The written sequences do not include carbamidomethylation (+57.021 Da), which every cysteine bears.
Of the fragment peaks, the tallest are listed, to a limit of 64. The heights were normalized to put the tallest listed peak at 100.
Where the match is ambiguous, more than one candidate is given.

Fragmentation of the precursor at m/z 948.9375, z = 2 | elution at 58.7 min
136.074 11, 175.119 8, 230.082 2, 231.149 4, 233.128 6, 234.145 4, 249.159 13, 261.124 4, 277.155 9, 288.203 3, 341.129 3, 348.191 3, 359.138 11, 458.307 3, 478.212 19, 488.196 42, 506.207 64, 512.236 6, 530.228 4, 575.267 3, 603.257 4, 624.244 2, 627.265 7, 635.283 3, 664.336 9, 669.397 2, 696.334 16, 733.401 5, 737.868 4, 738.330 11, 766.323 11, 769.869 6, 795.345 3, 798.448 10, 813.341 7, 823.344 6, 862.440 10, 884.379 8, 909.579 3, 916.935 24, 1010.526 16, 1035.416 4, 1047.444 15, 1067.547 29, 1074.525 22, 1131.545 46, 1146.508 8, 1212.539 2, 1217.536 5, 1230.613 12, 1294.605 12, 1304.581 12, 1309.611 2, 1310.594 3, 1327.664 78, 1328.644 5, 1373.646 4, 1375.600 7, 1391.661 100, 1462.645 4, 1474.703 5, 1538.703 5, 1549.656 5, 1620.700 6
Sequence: LYASSASAVYAWDYDSK 0.99
Monoisotopic mass: 1895.8578 Da | Precursor mass error: +1.4 ppm | Intensity explained: 16% | Bond coverage: 13 of 16 | Taxon: Sordaria macrospora | Specificity: one end was not made by the enzyme | Order not fixed by the main ion series: L1-Y2, Y14-D15, S16-K17
Fragment annotation:
136.074 11 = Y immonium, 175.119 8 = unassigned, 230.082 2 = unassigned, 231.149 4 = unassigned, 233.128 6 = unassigned, 234.145 4 = y2+, 249.159 13 = a2+, 261.124 4 = unassigned, 277.155 9 = b2+, 288.203 3 = unassigned, 341.129 3 = unassigned, 348.191 3 = b3+, 359.138 11 = unassigned, 458.307 3 = unassigned, 478.212 19 = unassigned, 488.196 42 = unassigned, 506.207 64 = unassigned, 512.236 6 = y4+, 530.228 4 = unassigned, 575.267 3 = unassigned, 603.257 4 = unassigned, 624.244 2 = unassigned, 627.265 7 = y5+, 635.283 3 = unassigned, 664.336 9 = unassigned, 669.397 2 = unassigned, 696.334 16 = unassigned, 733.401 5 = unassigned, 737.868 4 = unassigned, 738.330 11 = unassigned, 766.323 11 = unassigned, 769.869 6 = unassigned, 795.345 3 = unassigned, 798.448 10 = unassigned, 813.341 7 = y6+, 823.344 6 = unassigned, 862.440 10 = unassigned, 884.379 8 = y7+, 909.579 3 = unassigned, 916.935 24 = unassigned, 1010.526 16 = unassigned, 1035.416 4 = unassigned, 1047.444 15 = y8+, 1067.547 29 = unassigned, 1074.525 22 = unassigned, 1131.545 46 = unassigned, 1146.508 8 = y9+, 1212.539 2 = unassigned, 1217.536 5 = y10+, 1230.613 12 = unassigned, 1294.605 12 = unassigned, 1304.581 12 = y11+, 1309.611 2 = unassigned, 1310.594 3 = unassigned, 1327.664 78 = unassigned, 1328.644 5 = unassigned, 1373.646 4 = unassigned, 1375.600 7 = y12+, 1391.661 100 = unassigned, 1462.645 4 = y13+, 1474.703 5 = unassigned, 1538.703 5 = unassigned, 1549.656 5 = unassigned, 1620.700 6 = y15+

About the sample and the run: The sample material stems from Sordaria macrospora. Conditions of this sample: strain: R19027 (wild type); genotype: wild type; genome: PRJNA391581; material: mycelium; time: 7 days; medium: BMM liquid medium; method: trypsin digestion, pH 8. Digestion: trypsin.